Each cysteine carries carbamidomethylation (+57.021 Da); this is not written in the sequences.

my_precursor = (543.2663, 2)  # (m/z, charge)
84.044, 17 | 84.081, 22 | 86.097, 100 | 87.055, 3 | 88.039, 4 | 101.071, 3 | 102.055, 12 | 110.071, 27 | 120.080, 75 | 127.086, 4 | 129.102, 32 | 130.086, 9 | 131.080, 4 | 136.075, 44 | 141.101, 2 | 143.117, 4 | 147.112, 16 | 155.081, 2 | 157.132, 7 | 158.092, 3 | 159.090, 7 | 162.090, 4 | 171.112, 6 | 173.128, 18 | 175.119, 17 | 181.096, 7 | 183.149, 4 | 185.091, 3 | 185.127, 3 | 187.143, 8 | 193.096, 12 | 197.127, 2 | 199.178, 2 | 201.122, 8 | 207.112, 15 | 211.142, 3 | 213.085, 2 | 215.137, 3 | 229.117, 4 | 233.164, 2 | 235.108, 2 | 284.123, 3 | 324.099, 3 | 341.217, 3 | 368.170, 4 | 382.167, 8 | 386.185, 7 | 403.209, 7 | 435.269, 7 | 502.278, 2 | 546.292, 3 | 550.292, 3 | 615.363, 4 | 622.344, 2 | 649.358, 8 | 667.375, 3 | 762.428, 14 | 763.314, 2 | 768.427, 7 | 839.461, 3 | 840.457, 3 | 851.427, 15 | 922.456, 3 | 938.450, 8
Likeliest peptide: YCFLVPMR
Certainty: 0.99
PTMs: only the fixed ones; Precursor mass error: -1.6 ppm; Matched intensity: 43%; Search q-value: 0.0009; Protein: GPAT3_4 (MEDL_2351, A0A8S3PYT2); Observed mass: 1084.518 Da
Fragment matches: 175.119 (y1) | 403.209 (y3) | 502.278 (y4) | 615.363 (y5) | 762.428 (y6) | 922.456 (y7) | 324.099 (b2) | 158.092 (y1-17) | 386.185 (y3-17) | 197.127 (int. VP) | 86.097 (imm(L/I)) | 120.080 (imm(F)) | 136.075 (imm(Y))

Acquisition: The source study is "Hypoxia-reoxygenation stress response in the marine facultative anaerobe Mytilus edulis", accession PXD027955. The sample is from Mytilus edulis. Experimental condition: material: digestive gland mitochondria; extract: phosphoprotein enrichment; treatment: normoxic control. Digestion: trypsin. The instrument was Q Exactive.